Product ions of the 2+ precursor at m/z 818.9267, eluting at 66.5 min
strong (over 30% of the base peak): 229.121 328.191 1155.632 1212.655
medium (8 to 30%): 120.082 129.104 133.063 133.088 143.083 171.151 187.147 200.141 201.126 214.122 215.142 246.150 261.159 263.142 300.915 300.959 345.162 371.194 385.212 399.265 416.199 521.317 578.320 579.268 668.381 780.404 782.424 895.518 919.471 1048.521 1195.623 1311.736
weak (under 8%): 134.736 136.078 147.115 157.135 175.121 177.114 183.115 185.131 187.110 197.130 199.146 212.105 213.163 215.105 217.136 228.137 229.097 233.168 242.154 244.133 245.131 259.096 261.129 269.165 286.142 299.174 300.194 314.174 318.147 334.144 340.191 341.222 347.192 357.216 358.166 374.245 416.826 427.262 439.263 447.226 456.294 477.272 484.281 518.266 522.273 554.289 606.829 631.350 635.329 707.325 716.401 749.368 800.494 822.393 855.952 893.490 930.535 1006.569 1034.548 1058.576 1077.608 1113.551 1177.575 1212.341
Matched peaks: 133.063 = y1, 246.150 = y2, 347.192 = y3, 930.535 = y8, 1058.576 = y9, 143.083 = b2, 214.122 = b3, 345.162 = b4, 416.199 = b5, 579.268 = b6, 707.325 = b7, 919.471 = b9, 1048.521 = b10, 1177.575 = b11, 228.137 = y2-H2O, 229.121 = y2-NH3, 136.078 = immonium Y
Call: AAAMAYQIVEEITLN
Assignment confidence: 0.99
Modifications: none
Error: +12.8 ppm
Explained intensity: 20%
Cleavages seen: 12 of 14
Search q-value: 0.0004
Measured neutral mass: 1635.839 Da
Stretches of unproven order: I8-V9

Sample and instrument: Sample details: material: bacterial cells; medium: meat simulation medium; time: exponential growth phase. Protease used: trypsin. The peptide ions were fragmented by HCD; the mass spectrometer was Q Exactive HF-X.